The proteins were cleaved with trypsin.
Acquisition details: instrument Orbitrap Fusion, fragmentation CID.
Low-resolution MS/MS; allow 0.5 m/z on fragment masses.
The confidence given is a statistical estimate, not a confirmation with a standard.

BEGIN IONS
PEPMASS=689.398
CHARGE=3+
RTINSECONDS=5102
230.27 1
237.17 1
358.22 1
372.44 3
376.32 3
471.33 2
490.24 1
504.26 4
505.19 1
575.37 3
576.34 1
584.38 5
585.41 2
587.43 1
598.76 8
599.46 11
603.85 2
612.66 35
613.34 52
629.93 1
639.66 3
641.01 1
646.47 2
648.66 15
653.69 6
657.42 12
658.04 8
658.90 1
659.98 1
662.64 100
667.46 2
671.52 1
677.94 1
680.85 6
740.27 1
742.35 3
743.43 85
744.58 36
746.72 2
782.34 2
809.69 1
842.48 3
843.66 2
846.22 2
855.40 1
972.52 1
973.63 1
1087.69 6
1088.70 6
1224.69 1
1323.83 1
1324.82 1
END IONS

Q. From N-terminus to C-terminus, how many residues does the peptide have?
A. 14 residues long.

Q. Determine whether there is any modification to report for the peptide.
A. Yes, namely a TMT 6/10/11-plex tag on the N-terminus and a TMT 6/10/11-plex tag on K14.

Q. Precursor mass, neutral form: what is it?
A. 2065.172 Da [(m/z − 1.00728) × 3].

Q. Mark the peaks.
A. 376.32 y1; 504.26 y2; 575.37 y3; 743.43 y5; 372.44 y5^2; 842.48 y6; 742.35 y11^2; 584.38 b3; 1087.69 b7; 1224.69 b8; 612.66 b8^2; 662.64 b9^2; 746.72 b11^2; 782.34 b12^2; 505.19 y2 iso1; 585.41 b3 iso1; 744.58 y5 iso1

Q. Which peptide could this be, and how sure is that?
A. [+229.1629]-QILPQYDHVPAAQK[+229.1629]
Confidence: 0.99

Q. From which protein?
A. Apoptosis inhibitory 5 (PAPYR_4400, A0ABQ8UMG6), residues 314 to 327.